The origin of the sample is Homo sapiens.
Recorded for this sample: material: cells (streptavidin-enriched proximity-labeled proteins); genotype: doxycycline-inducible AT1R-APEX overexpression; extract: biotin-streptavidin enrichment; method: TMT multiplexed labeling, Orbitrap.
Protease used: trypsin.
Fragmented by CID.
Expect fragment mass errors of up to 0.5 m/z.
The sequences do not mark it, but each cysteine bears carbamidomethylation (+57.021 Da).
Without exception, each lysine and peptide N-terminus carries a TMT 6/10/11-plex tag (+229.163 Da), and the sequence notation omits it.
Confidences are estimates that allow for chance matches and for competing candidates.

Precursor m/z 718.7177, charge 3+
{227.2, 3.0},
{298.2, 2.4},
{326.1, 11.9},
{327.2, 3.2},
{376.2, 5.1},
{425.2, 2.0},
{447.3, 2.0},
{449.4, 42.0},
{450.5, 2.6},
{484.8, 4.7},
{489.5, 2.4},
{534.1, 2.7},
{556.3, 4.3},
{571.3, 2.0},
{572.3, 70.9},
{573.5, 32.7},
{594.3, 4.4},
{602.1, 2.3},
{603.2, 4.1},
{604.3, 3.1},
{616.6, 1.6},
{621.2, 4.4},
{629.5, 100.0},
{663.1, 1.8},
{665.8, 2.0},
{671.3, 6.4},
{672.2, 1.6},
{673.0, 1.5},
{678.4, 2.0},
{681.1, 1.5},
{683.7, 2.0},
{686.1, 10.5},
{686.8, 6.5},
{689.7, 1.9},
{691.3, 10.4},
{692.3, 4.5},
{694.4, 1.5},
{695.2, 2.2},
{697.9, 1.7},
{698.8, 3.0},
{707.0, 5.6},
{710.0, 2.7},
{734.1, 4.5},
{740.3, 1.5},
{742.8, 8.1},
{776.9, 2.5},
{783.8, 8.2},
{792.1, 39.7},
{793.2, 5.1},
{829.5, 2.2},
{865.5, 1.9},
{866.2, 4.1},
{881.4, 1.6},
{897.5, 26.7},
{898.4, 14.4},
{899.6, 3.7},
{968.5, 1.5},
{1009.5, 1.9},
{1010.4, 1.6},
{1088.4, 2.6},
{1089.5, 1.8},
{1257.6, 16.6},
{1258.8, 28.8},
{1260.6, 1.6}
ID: CVNPENENAPEVPVK
Confidence: 0.99
Explained intensity: 61%; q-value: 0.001; Source protein: Plexin-A1 (PLXNA1, Q9UIW2); Taxon: Homo sapiens; Neutral mass: 2153.131 Da; Peptide ends: one end was not made by the enzyme; Residues whose order the peaks leave open: C1-N3, P4-N8, P10-E11, P13-V14
Peak annotations: y1 376.2, y3 572.3, y4 671.3, y6 897.5, y6 2+ 449.4, y7 968.5, y7 2+ 484.8, b3 603.2, b9 1257.6, b9 2+ 629.5, b11 2+ 742.8, b12 2+ 792.1, y4 iso1 672.2, y6 iso1 898.4